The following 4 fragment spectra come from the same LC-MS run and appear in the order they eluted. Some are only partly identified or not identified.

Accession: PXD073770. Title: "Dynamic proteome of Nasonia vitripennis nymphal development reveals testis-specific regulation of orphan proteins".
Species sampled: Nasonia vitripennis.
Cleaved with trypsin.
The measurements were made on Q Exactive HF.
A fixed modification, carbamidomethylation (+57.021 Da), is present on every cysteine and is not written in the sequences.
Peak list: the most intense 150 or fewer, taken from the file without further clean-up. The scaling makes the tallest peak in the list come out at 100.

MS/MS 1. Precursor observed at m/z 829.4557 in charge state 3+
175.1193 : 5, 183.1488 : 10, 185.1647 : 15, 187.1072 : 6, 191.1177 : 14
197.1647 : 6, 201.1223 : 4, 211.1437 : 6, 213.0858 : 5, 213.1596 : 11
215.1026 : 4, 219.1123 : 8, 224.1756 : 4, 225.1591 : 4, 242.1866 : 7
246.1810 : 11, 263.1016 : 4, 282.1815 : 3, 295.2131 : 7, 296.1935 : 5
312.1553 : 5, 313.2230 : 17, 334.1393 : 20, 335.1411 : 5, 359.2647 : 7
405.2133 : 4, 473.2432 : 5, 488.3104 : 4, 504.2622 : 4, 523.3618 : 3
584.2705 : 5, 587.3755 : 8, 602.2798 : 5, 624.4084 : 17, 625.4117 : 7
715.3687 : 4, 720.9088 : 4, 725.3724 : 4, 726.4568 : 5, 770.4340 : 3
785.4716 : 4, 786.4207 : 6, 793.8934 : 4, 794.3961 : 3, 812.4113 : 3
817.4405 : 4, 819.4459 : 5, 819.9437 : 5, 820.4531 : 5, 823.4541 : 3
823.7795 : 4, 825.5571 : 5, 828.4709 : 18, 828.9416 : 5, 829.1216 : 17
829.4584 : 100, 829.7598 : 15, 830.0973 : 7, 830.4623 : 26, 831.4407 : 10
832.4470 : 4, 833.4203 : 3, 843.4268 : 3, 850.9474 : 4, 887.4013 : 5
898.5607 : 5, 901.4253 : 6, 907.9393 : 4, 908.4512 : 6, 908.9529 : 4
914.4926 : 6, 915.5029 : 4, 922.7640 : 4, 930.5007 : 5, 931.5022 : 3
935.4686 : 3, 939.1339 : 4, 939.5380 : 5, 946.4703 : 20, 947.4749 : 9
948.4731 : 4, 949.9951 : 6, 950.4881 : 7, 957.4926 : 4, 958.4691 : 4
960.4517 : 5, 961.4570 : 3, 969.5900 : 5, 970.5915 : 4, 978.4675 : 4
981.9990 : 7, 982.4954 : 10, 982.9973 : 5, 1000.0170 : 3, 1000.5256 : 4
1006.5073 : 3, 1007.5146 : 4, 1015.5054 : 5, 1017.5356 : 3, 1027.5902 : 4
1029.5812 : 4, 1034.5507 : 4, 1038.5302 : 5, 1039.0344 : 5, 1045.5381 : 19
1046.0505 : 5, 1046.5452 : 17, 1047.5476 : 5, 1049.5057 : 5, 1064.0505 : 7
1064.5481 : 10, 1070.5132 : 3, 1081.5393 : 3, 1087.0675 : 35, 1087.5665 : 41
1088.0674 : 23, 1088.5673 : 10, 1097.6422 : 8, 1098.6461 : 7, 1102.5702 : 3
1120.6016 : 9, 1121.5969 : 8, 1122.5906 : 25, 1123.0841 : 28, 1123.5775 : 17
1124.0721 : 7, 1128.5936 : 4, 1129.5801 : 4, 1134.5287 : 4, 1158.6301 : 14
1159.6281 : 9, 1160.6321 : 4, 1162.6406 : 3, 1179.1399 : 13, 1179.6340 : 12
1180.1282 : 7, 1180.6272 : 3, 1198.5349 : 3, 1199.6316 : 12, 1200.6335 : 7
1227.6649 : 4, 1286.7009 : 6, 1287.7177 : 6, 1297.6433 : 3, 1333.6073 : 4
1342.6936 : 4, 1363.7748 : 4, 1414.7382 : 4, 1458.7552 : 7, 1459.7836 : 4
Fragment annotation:
  246.18 y2 +VK
  359.26 y3 +I
  488.31 y4 +E
  587.38 y5 +V
  831.44 y7 +ED
  946.47 y8 +D
  1045.54 y9 +V
  1158.63 y10 +L
  1286.70 y11 +K
  1458.76 y13 +GD
  786.42 y14++ +L
  850.95 y15++ +E
  908.45 y16++ +D
  982.00 y17++ +F
  1038.53 y18++ +I
  1087.07 y19++ +P
  1122.59 y20++ +A
  1179.14 y21++ +L
  242.19 b2 +KL
  313.22 b3 +A
  523.36 b5 +PI
  914.49 b8 +FDE
  1027.59 b9 +L
  1199.63 b11 +GD
  720.91 b13++ +KL
  770.43 b14++ +V
  950.00 b17++ +DED
  1064.05 b19++ +VE
  1120.60 b20++ +I
  224.18 b2-H2O
  225.16 b2-NH3
  295.21 b3-H2O
  296.19 b3-NH3
  819.45 b15-NH3++
  823.45 p-NH3+++
  829.12 p+++
  183.15 int PI-CO
  185.16 int LV-CO
  187.11 int VD-CO
  211.14 int PI
  213.16 int LV
  215.10 int VD
  263.10 int FD
  282.18 int LAP
  602.28 int PIFDE
  715.37 int PIFDEL
  819.94 b15-NH3++ isotope
  829.46 p+++ isotope
  832.45 y7 isotope
  908.95 y16++ isotope
  915.50 b8 isotope
  947.47 y8 isotope
  948.47 y8 2nd isotope
  982.50 y17++ isotope
  983.00 y17++ 2nd isotope
  1039.03 y18++ isotope
  1046.55 y9 isotope
  1047.55 y9 2nd isotope
  1064.55 b19++ isotope
  1087.57 y19++ isotope
  1088.07 y19++ 2nd isotope
  1088.57 y19++ 3rd isotope
  1123.08 y20++ isotope
  1123.58 y20++ 2nd isotope
  1124.07 y20++ 3rd isotope
  1159.63 y10 isotope
  1160.63 y10 2nd isotope
  1179.63 y21++ isotope
  1180.13 y21++ 2nd isotope
  1180.63 y21++ 3rd isotope
  1200.63 b11 isotope
Best match: KLAPIFDELGDKLVDEDVEIVK isolated at M+1, probability 99%
Residues the ladder does not order: G10-D11, E16-D17, V21-K22

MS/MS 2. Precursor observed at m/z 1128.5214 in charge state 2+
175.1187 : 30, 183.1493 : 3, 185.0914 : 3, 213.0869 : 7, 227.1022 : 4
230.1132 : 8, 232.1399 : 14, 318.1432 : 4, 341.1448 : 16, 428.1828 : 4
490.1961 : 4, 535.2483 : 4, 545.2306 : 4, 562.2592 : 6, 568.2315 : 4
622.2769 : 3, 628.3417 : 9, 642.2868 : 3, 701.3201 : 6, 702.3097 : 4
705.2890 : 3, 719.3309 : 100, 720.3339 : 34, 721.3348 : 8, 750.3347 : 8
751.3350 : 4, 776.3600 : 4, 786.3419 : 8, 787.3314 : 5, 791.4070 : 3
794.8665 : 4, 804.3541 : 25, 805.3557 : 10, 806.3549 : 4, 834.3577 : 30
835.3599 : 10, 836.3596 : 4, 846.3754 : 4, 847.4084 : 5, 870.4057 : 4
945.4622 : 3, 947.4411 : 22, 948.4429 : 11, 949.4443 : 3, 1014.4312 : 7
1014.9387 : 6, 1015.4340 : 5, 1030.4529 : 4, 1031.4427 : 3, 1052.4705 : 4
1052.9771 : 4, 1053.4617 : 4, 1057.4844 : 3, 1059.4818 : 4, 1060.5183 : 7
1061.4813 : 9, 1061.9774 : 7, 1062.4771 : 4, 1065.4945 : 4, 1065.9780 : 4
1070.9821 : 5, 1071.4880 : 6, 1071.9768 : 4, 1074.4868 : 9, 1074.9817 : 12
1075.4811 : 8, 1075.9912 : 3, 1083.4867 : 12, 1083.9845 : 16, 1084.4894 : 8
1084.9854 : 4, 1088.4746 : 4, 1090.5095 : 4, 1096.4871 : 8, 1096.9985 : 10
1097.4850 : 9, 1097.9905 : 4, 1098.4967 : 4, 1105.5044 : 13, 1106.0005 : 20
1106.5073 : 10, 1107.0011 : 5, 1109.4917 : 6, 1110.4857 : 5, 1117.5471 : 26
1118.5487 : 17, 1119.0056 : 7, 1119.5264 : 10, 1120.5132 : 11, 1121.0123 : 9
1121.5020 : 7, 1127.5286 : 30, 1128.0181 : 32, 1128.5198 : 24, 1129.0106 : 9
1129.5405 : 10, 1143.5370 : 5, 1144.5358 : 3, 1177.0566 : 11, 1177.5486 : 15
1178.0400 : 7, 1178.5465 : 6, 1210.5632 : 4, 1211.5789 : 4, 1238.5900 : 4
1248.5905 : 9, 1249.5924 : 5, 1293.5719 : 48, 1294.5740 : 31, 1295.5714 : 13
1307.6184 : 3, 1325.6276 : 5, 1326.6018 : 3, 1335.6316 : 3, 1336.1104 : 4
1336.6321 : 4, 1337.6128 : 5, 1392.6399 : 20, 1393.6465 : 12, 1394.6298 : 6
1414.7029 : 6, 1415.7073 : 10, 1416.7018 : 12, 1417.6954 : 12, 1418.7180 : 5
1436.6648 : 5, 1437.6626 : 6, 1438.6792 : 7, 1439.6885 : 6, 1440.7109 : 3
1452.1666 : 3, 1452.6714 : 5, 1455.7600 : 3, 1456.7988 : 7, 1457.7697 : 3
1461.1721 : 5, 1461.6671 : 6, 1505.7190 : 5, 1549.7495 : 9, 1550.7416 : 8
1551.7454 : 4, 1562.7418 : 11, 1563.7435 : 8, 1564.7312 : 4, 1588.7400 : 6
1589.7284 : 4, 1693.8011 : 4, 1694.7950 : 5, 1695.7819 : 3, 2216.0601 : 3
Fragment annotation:
  175.12 y1 +R
  1109.49 y9
  1293.57 y11 +PS
  1392.64 y12 +V
  1562.74 y14 +GI
  1693.80 y15 +M
  847.41 y15++
  562.26 b5
  750.33 b7 +MG
  1505.72 b14
  545.23 b5-NH3
  846.38 b8-NH3
  945.46 b9-NH3
  1119.01 p-H2O++
  1119.53 p-NH3++
  751.34 b7 isotope
  1110.49 y9 isotope
  1294.57 y11 isotope
  1295.57 y11 2nd isotope
  1393.65 y12 isotope
  1563.74 y14 isotope
  1694.80 y15 isotope
Best match: FTQNAMGIVPSPFDCAMVNR isolated at M+1, probability 70% / FTQN(deam)AMGIVPSPFDCAMVNR, probability 10% / none of these, probability 20%
Deamidation and a 13C precursor both add about 1 Da.

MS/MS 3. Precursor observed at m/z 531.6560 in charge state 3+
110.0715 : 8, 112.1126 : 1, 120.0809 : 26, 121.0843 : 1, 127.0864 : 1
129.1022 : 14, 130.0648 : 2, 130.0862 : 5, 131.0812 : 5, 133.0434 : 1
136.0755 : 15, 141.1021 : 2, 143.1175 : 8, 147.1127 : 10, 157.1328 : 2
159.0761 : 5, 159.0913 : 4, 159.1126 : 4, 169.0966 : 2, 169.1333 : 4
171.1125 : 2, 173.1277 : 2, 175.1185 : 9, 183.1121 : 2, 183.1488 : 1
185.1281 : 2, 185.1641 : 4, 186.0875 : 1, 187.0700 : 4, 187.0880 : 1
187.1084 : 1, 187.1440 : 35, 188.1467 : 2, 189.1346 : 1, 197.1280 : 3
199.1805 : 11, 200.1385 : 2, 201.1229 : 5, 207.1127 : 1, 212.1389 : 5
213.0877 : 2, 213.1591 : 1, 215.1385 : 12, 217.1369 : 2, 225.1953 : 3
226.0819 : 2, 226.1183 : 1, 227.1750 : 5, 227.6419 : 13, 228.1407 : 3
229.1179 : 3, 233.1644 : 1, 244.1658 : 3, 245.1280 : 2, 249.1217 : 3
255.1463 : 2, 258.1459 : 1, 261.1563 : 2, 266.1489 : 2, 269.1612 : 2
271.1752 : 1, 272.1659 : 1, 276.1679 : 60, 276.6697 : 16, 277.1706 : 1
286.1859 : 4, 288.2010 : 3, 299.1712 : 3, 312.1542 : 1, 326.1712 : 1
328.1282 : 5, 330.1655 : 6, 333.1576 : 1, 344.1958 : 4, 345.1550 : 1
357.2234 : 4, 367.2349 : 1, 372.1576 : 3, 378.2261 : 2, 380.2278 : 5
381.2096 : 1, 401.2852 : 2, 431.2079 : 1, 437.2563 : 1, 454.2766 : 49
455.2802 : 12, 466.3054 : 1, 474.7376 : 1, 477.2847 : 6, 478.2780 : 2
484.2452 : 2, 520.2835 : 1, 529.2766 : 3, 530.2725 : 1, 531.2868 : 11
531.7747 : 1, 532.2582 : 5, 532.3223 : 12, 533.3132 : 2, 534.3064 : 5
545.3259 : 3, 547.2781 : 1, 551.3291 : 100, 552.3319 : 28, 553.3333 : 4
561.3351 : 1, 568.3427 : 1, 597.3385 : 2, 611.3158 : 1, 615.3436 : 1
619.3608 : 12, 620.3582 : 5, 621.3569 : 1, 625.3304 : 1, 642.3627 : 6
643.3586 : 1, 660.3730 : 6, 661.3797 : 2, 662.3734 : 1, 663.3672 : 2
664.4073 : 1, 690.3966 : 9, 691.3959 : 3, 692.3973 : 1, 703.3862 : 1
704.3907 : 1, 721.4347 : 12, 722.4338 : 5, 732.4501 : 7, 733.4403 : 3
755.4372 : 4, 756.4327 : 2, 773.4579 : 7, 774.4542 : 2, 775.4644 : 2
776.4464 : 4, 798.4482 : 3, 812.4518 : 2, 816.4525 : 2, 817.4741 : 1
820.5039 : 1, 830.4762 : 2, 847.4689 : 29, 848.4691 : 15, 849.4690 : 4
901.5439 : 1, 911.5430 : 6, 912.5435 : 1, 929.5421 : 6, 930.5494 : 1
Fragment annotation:
  189.13 y1 +R(me)
  286.19 y2 +P
  357.22 y3 +A
  454.28 y4 +P
  227.64 y4++
  551.33 y5 +P
  276.17 y5++
  664.41 y6 +I
  721.43 y7 +G
  820.50 y8 +V
  437.26 y12+++
  227.18 b2 +LL
  660.37 b6
  773.46 b7 +L
  929.54 b9 +VG
  269.16 y2-NH3
  534.31 y5-NH3
  642.36 b6-H2O
  755.44 b7-H2O
  199.18 a2
  901.54 a9
  141.10 int PA-CO
  143.12 int LG-CO
  169.10 int PA
  171.11 int LG
  185.16 int LV-CO
  186.09 int GQ
  187.14 int TL-CO
  197.13 int TL-H2O
  213.16 int LV
  215.14 int TL
  249.12 int FT
  266.15 int PPA
  299.17 int LGQ
  333.16 int GQF
  367.23 int VGIP
  120.08 immonium F
  121.08 immonium F isotope
  188.15 int TL-CO isotope
  276.67 y5++ isotope
  277.17 y5++ 2nd isotope
  455.28 y4 isotope
  552.33 y5 isotope
  553.33 y5 2nd isotope
  661.38 b6 isotope
  722.43 y7 isotope
  774.45 b7 isotope
  775.46 b7 2nd isotope
  930.55 b9 isotope
Best match: LLGQFTLVGIPPAPR(me), probability 85% / none of these, probability 15%
Residues the ladder does not order: Q4-T6

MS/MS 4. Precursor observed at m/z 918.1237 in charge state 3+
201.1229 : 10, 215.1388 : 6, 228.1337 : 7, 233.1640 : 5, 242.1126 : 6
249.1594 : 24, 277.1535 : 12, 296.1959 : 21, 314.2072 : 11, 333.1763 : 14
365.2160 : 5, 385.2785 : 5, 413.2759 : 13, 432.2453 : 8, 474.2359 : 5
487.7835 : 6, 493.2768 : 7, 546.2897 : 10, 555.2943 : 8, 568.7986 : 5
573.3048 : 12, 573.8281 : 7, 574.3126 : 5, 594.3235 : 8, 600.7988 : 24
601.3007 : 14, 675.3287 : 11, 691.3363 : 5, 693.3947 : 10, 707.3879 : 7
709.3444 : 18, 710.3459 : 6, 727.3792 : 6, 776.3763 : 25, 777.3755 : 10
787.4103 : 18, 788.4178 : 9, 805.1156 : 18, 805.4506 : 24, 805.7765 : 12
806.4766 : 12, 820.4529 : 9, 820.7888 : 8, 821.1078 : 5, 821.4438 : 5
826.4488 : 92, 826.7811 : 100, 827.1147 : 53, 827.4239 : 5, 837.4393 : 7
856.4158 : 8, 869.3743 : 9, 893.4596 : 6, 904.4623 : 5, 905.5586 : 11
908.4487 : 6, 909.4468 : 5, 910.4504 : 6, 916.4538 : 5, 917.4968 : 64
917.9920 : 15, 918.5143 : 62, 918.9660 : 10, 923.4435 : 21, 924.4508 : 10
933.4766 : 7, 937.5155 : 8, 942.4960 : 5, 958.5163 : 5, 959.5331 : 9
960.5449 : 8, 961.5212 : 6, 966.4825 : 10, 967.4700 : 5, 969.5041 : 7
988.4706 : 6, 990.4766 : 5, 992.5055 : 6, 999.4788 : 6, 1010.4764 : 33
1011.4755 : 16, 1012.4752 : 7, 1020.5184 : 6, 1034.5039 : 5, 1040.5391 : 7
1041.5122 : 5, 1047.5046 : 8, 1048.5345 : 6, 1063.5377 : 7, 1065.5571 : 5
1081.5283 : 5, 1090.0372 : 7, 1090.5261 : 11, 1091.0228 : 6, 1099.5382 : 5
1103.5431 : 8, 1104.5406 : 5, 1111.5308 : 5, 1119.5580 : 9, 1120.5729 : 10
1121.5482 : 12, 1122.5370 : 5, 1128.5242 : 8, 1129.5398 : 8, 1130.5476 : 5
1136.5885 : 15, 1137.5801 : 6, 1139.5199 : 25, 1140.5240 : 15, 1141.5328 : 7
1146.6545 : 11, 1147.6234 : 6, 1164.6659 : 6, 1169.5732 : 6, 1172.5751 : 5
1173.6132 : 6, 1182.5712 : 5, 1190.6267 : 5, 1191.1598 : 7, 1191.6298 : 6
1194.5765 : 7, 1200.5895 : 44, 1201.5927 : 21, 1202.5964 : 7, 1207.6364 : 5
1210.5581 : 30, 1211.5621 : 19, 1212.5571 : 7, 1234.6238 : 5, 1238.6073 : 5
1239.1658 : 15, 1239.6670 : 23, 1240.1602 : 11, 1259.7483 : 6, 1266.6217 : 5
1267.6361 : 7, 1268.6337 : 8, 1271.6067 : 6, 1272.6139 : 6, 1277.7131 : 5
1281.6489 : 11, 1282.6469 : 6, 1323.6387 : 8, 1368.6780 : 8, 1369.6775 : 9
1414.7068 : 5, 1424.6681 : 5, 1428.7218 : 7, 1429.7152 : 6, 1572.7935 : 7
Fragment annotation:
  333.18 y3 +GEK
  432.25 y4 +V
  546.29 y5 +N
  675.33 y6 +E
  776.38 y7 +T
  923.44 y8 +F
  1010.48 y9 +S
  1139.52 y10 +E
  1210.56 y11 +A
  1323.64 y12 +L
  1041.51 y19++
  1090.04 y20++ +P
  201.12 b2 +VT
  314.21 b3 +I
  413.28 b4 +V
  573.30 b5 +C
  727.38 b7 +PG
  937.52 b9 +PI
  1281.65 b12 +QTD
  1428.72 b13 +F
  296.20 b3-H2O
  555.29 b5-H2O
  385.28 a4
  365.22 int PGPI
  474.24 int TIVC
  493.28 int PGPIQ
  594.32 int PGPIQT
  574.31 b5 isotope
  777.38 y7 isotope
  924.45 y8 isotope
  1011.48 y9 isotope
  1012.48 y9 2nd isotope
  1140.52 y10 isotope
  1141.53 y10 2nd isotope
  1211.56 y11 isotope
  1212.56 y11 2nd isotope
  1282.65 b12 isotope
  1429.72 b13 isotope
Best match: VTIVCPGPIQTDFLAESFTENVGEK isolated at M+1, probability 99%
Residues the ladder does not order: V1-T2, P8-I9, Q10-D12, G23-K25